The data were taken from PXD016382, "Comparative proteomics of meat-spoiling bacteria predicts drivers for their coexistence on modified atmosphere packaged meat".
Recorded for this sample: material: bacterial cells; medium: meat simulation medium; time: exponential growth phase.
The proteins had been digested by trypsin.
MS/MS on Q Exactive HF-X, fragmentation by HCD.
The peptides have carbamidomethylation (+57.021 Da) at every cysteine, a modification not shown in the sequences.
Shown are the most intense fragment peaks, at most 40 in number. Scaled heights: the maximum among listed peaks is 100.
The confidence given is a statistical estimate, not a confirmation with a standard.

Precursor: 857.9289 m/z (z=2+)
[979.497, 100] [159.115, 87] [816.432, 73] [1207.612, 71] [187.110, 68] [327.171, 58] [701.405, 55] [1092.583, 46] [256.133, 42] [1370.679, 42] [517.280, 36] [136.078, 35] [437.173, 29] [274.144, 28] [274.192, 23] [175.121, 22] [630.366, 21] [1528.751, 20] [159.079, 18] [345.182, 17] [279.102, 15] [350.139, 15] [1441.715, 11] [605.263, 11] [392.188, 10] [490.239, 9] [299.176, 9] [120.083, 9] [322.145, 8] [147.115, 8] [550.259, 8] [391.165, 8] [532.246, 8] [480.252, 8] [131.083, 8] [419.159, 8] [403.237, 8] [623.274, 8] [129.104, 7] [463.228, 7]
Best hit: SVSAYDLYDAINEVR - 0.99
Modifications: none | Chemical formula: C75H115N19O27 | Error: +13.0 ppm | Neutral mass: 1713.843 Da | Residues whose order the peaks leave open: S1-V2
Fragment ions: y1 175.121, y2 274.192, y3 403.237, y4 517.280, y5 630.366, y6 701.405, y7 816.432, y8 979.497, y9 1092.583, y10 1207.612, y11 1370.679, y12 1441.715, y13 1528.751, b2 187.110, b3 274.144, b4 345.182, b6 623.274, b3-H2O 256.133, b4-H2O 327.171, b5-H2O 490.239, b6-H2O 605.263, a2 159.115, internal-SA-CO 131.083, internal-SA 159.079, internal-YD 279.102, internal-AIN 299.176, internal-SAY 322.145, internal-AYD 350.139, internal-YDL 392.188, internal-SAYD 437.173, internal-AYDL 463.228, Y immonium 136.078